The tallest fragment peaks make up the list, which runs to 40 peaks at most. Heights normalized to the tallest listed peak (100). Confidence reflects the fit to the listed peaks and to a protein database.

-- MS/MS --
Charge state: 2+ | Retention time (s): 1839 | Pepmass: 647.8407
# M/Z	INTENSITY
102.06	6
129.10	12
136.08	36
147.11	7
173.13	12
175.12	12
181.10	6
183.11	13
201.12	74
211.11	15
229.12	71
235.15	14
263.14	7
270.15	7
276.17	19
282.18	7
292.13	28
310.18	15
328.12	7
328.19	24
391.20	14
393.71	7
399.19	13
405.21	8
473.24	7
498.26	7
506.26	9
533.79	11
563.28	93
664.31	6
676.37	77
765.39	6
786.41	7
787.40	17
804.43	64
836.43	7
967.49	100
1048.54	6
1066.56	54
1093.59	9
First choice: EVVYQIGTETR
Reliability: very strong, 99%
PTMs: none
Backbone bonds with an ion: 9 of 10
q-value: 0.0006
Neutral mass: 1293.667 Da
Residues whose order the peaks leave open: E1-V2
Marked peaks: 175.12 [y1]; 276.17 [y2]; 405.21 [y3]; 506.26 [y4]; 563.28 [y5]; 676.37 [y6]; 804.43 [y7]; 967.49 [y8]; 1066.56 [y9]; 533.79 [y9^2+]; 229.12 [b2]; 328.19 [b3]; 786.41 [y7-H2O]; 787.40 [y7-NH3]; 393.71 [y7-H2O^2+]; 211.11 [b2-H2O]; 310.18 [b3-H2O]; 473.24 [b4-H2O]; 102.06 [a1]; 201.12 [a2]; 235.15 [internal-VY-CO]; 263.14 [internal-VY]; 292.13 [internal-YQ]; 391.20 [internal-VYQ]; 136.08 [imm. Y]

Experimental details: Sample conditions: run type: standard; material: synthetic tryptic peptide pool. Mass spectrometer: Orbitrap Fusion ETD. Fragmentation method: HCD. Source: synthetic peptides.